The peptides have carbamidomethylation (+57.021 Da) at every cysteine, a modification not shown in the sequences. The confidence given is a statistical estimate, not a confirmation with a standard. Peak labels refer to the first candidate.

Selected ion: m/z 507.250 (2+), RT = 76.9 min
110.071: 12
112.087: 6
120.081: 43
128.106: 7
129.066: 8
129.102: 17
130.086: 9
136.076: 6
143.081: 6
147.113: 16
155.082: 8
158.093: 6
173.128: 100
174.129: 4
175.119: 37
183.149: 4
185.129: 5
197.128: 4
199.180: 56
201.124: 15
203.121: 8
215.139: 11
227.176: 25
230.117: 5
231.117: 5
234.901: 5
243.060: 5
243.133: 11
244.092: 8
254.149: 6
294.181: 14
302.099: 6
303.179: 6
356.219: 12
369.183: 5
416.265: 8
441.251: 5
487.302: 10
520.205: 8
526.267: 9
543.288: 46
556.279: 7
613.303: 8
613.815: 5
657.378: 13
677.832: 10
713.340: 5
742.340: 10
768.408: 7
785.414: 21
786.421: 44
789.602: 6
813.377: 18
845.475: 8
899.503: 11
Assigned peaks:
  147.11 y1+ +K
  294.18 y2+ +F
  441.25 y3+ +F
  556.28 y4+ +D
  742.34 y6+ +AD
  813.38 y7+ +A
  201.12 b2+ +SI
  129.10 y1-H2O+
  130.09 y1-NH3+
  254.15 b3-H2O+
  173.13 a2+
  302.10 internal ADD
  120.08 immonium F
Possible identities: {"SIAADDFFK": "very strong"}
PTMs: none
Calculated monoisotopic mass: 1012.4866 Da
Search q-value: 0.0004
Precursor neutral mass: 1012.485 Da
Order not shown by the fragments: S1-I2, A4-D5

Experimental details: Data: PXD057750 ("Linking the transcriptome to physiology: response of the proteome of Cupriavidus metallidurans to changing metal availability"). Biological source: Cupriavidus metallidurans CH34. Ultrasonication, ultracentrifugation into soluble and membrane fractions, SP3 digestion with trypsin/Lys-C, C18 cleanup; 180 min nanoLC gradient, Orbitrap Exploris 480 with FAIMS, label-free. Recorded for this sample: medium: Tris-buffered mineral salt medium with sodium gluconate. Digestion: trypsin. Instrument: Orbitrap Exploris 480; fragmentation: HCD.